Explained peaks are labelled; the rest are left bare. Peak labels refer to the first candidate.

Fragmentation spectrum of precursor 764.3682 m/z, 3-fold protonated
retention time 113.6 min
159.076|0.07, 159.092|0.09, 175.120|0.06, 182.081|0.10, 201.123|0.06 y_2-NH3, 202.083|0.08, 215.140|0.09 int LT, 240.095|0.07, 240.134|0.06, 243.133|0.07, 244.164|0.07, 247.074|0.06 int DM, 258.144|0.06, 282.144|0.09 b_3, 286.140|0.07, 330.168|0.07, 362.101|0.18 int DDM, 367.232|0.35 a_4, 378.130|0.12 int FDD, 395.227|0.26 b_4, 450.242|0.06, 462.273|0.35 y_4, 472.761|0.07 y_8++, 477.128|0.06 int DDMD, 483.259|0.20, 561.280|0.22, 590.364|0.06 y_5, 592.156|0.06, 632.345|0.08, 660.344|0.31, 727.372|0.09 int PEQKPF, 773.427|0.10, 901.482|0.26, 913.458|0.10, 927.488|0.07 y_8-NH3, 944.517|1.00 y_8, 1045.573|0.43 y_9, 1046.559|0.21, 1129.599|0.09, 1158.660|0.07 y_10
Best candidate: (-17.03)-QGLLFDDMDDLTPEQKPFAK (good)
Elemental formula: C103H155N23O34S
Theoretical neutral mass: 2290.0828 Da
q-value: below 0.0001
Observed mass: 2290.083 Da
Further peaks fit a co-eluting peptide: RFEQVLQIFSQAEVLHGDGTSPILLEK, 4+, precursor 764.41. Ions: 561.280 is b_4 | 660.344 is b_5 | 773.427 is b_6 | 901.482 is b_7

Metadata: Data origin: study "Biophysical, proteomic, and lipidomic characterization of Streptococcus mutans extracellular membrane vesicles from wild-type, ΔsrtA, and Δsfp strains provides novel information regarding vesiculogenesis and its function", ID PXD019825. The origin of the sample is Streptococcus mutans serotype C. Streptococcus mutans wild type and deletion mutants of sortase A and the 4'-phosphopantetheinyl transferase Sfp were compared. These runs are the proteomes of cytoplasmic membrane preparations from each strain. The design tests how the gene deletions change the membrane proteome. Sample conditions: material: cytoplasmic membrane; medium: Terleckyj defined medium; genotype: srtA deletion. The digestion used trypsin. Data were collected on Q Exactive HF.